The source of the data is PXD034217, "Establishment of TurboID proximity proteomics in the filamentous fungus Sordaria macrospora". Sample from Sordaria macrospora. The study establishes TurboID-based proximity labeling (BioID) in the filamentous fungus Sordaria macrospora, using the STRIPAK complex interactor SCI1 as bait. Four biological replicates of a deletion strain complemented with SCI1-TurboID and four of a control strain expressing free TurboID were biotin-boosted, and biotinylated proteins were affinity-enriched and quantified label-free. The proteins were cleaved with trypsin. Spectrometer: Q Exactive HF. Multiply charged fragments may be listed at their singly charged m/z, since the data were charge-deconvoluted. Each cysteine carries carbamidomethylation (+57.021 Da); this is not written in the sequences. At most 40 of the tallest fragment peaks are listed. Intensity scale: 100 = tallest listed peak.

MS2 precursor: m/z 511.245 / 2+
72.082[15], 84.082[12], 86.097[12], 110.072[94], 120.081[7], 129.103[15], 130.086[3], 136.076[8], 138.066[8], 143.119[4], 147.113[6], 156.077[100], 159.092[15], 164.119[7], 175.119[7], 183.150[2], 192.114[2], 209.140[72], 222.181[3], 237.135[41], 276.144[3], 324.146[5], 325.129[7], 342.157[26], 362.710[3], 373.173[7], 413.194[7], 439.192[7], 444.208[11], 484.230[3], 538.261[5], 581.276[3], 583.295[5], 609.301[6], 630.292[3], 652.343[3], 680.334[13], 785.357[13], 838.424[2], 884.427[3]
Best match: HVSDVAAWH (0.99)
Modified residues: none | Calculated mass: 1020.4777 Da | Explained intensity: 79% | Backbone bonds with an ion: 7 of 8 | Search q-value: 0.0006 | Source protein: Uncharacterized protein (SMACR_05559, A0A8S8ZTV1) | Protein positions: 132-140 | Taxon: Sordaria macrospora | Peptide ends: one end was not made by the enzyme | Residues the ladder does not order: S3-D4
Labelled peaks: imm. V = 72.082, imm. H = 110.072, y1-H2O = 138.066, y1 = 156.077, imm. W = 159.092, a2 = 209.140, b2 = 237.135, y2-H2O = 324.146, y2 = 342.157, internal SDVA = 373.173, y3 = 413.194, b4 = 439.192, y4 = 484.230, b5 = 538.261, y5 = 583.295, b6 = 609.301, a7 = 652.343, b7 = 680.334, y7 = 785.357, y8 = 884.427